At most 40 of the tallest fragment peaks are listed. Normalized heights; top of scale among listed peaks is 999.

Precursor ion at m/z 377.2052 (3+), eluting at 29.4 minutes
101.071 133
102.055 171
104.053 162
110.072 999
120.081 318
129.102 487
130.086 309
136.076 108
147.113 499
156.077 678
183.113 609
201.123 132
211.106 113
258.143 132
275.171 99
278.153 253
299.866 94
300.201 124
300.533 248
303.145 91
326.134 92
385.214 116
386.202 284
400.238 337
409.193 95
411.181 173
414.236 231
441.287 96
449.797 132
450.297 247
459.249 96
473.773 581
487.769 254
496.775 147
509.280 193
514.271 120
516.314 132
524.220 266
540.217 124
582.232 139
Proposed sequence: RWRQTVFH
P(correct): 0.90
Modifications: none; Error: -0.3 ppm; Explained intensity: 29%; Bonds covered: 2 of 7; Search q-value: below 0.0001; Measured neutral mass: 1128.594 Da; Residues whose order the peaks leave open: R1-V6
Marked peaks:
156.08: y1
303.15: y2
414.24: b6++
487.77: b7++
385.21: y6-H2O++
101.07: immonium Q
110.07: immonium H
120.08: immonium F

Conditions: The sample derives from Mus musculus. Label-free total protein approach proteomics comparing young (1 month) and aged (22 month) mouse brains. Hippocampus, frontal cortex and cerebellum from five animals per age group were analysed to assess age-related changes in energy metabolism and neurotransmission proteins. The sample: strain: C57BL/10J; extract: SDS lysate, MED FASP LysC and trypsin digest. The sample was digested using trypsin. MS2 spectra: HCD, acquired on Q Exactive HF.